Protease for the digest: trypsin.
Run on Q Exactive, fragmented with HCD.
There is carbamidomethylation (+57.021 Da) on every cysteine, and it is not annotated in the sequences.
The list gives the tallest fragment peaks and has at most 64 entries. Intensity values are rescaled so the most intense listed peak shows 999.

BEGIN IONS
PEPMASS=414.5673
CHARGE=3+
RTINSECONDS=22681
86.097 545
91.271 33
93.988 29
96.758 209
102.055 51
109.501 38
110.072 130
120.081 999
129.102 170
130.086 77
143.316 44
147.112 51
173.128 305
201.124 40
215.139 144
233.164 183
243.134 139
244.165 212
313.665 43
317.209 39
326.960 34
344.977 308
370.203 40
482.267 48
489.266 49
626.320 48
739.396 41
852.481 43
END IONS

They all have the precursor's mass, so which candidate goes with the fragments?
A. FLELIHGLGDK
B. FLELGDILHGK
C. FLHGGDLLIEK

A (FLELIHGLGDK). Matches (b and y ions) = 7 for A, 4 for B and 1 for C.

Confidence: 99%
Ion assignments: L/I immonium = 86.097, E immonium = 102.055, H immonium = 110.072, F immonium = 120.081, y_1-H2O = 129.102, y_1-NH3 = 130.086, y_1 = 147.112, int. LE-CO = 215.139, a_2 = 233.164, int. LE = 243.134, y_6^2+ = 313.665, y_7^2+ = 370.203, y_9-H2O^2+ = 482.267, y_5 = 489.266, y_6 = 626.320, y_7 = 739.396, y_8 = 852.481